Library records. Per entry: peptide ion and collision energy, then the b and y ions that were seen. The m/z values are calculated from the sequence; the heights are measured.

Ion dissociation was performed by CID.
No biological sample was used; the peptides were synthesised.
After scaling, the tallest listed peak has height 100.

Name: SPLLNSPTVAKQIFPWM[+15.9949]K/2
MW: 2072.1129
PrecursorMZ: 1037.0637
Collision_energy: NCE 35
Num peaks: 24
525.3031 5 b5
577.2803 59 y4
612.3351 9 b6
724.3487 27 y5
774.9158 9 y13++
831.9373 14 y14++
837.4327 9 y6
888.4793 18 y15++
909.5040 14 b9
945.0213 9 y16++
964.0109 14 b17++
965.4913 9 y7
980.5411 9 b10
993.5477 18 y17++
1093.5863 9 y8
1108.6361 5 b11
1164.6234 18 y9
1236.6947 5 b12
1263.6918 5 y10
1349.7787 36 b13
1461.7922 36 y12
1496.8472 100 b14
1548.8243 14 y13
1662.8672 9 y14

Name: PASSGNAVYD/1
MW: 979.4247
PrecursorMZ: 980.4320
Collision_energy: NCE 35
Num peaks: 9
400.1827 6 b5
514.2256 13 b6
585.2627 33 b7
638.2780 3 y6
684.3311 100 b8
725.3101 7 y7
812.3421 35 y8
847.3945 78 b9
883.3792 2 y9

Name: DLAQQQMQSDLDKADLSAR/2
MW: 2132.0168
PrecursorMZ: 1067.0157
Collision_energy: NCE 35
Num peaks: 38
333.1881 8 y3
428.2140 6 b4
446.2722 66 y4
552.2882 2 y10++
556.2725 8 b5
561.2991 26 y5
632.3362 30 y6
684.3311 10 b6
725.3538 3 y13++
760.4312 79 y7
786.8698 1 b14++
789.3831 4 y14++
815.3716 14 b7
844.3832 16 b15++
853.4124 14 y15++
875.4581 26 y8
900.9253 10 b16++
917.4416 20 y16++
943.4302 12 b8
944.4413 14 b17++
952.9601 49 y17++
988.5422 57 y9
1009.5022 100 y18++
1030.4623 8 b9
1103.5691 21 y10
1145.4891 11 b10
1190.6012 56 y11
1258.5732 7 b11
1318.6598 27 y12
1373.6002 12 b12
1449.7002 40 y13
1501.6952 2 b13
1572.7323 10 b14
1577.7588 14 y14
1687.7592 31 b15
1705.8174 4 y15
1800.8433 6 b16
1958.9124 3 b18

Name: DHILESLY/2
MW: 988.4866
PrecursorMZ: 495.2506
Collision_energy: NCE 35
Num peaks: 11
182.0812 53 y1
295.1652 6 y2
348.1716 1 b6++
382.1973 14 y3
404.7136 18 b7++
437.7371 2 y7++
479.2613 6 b4
511.2399 4 y4
608.3038 17 b5
695.3359 9 b6
808.4199 100 b7

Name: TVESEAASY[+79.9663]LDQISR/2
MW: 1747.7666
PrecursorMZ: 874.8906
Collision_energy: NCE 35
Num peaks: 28
262.1510 15 y2
330.1660 5 b3
375.2350 29 y3
417.1980 4 b4
487.7208 2 y7++
503.2936 24 y4
546.2406 5 b5
602.2739 2 y10++
617.2777 11 b6
618.3206 54 y5
688.3148 15 b7
710.3112 7 y12++
731.4046 57 y6
775.3469 44 b8
824.3667 2 y14++
974.4343 54 y7
1018.3765 18 b9
1061.4663 100 y8
1131.4606 23 b10
1132.5034 83 y9
1203.5405 54 y10
1246.4875 20 b11
1332.5831 7 y11
1374.5461 25 b12
1419.6151 18 y12
1487.6301 44 b13
1548.6577 5 y13
1574.6622 8 b14